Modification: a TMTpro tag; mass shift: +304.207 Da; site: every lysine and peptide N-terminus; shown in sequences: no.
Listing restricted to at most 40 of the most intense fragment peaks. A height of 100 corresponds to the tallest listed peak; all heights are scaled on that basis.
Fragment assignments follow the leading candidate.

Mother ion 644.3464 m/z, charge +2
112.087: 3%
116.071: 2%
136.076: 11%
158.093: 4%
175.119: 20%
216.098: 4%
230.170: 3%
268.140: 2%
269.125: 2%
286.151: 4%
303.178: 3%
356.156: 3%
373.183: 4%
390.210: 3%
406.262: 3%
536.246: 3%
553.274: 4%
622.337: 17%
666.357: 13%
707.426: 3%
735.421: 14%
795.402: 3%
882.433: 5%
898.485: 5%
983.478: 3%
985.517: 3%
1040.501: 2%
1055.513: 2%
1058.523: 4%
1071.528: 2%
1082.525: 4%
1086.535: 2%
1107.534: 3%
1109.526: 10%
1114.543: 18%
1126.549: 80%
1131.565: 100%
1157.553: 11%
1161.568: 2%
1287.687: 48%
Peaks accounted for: 175.119 y1, 303.178 y2, 390.210 y3, 553.274 y4, 666.357 y5, 795.402 y6, 882.433 y7, 406.262 b1, 622.337 b3, 735.421 b4, 898.485 b5, 985.517 b6, 158.093 y1-NH3, 286.151 y2-NH3, 373.183 y3-NH3, 536.246 y4-NH3, 707.426 a4, 1287.687 prec, 112.087 imm R-NH3, 136.076 imm Y
Best candidate: TSEIYSQR
Confidence: 0.99
Next best: nothing close
Molecular formula: C49[13C]7H91N13[15N]2O19
Calculated monoisotopic mass: 1286.6791 Da
Precursor mass error: -0.7 ppm
Explained intensity: 40%
Protein: Nebulette (NEBL, O76041)
Residues: 551-558
Stretches of unproven order: none

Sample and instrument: Taxonomy: Homo sapiens. The proteins had been digested by trypsin. The spectra were recorded on Q Exactive HF-X. These are deconvoluted peaks, so an ion of higher charge, the precursor included, can appear at its 1+ m/z.